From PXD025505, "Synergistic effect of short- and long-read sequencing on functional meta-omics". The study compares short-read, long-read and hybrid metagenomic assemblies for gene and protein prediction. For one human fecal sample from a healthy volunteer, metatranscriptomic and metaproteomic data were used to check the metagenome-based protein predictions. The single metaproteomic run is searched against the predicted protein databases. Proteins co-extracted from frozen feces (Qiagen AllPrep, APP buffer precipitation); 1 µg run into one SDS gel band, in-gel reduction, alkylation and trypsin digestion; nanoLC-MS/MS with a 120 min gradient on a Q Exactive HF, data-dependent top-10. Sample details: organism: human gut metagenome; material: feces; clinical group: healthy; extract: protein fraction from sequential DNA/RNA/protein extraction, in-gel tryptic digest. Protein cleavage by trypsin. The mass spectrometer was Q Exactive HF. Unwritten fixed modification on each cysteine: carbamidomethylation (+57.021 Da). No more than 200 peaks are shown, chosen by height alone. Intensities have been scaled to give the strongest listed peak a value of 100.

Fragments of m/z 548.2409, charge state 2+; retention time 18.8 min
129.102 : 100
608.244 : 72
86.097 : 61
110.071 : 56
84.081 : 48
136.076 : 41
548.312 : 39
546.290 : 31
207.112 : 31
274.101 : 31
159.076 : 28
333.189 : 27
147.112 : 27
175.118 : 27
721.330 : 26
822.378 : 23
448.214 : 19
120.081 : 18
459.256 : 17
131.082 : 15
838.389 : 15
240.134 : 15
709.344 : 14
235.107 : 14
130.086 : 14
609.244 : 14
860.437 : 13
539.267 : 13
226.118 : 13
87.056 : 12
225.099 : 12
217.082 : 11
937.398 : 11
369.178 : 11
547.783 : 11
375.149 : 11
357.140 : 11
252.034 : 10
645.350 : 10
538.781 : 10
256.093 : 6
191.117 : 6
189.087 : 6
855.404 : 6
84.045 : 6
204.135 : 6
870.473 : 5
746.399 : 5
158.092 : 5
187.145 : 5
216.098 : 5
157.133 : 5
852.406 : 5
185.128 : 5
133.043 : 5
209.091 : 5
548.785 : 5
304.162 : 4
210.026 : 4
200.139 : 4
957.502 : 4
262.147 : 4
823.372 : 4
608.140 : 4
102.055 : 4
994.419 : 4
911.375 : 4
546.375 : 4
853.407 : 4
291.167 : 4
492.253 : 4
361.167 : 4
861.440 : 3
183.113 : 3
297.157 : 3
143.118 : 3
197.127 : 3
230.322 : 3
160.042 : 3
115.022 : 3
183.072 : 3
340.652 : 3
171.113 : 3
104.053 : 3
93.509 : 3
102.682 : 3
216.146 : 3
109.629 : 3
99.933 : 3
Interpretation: TGDTLCDASR
Match confidence: secure
Formula: C41H70N14O19S; Bond coverage: 9 of 9; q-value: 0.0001; Order not fixed by the main ion series: none
Peak annotations: y1 +R 175.118; y2 +S 262.147; y3 +A 333.189; y4 +D 448.214; y5 +C 608.244; y6 +L 721.330; y6²⁺ 361.167; y7 +T 822.378; y8 +D 937.398; y9 +G 994.419; b2 +TG 159.076; b3 +D 274.101; b4 +T 375.149; y1-NH3 158.092; b3-H2O 256.093; b4-H2O 357.140; a2 131.082; L/I immonium 86.097; C(cam) immonium 133.043; y5 M+1 609.244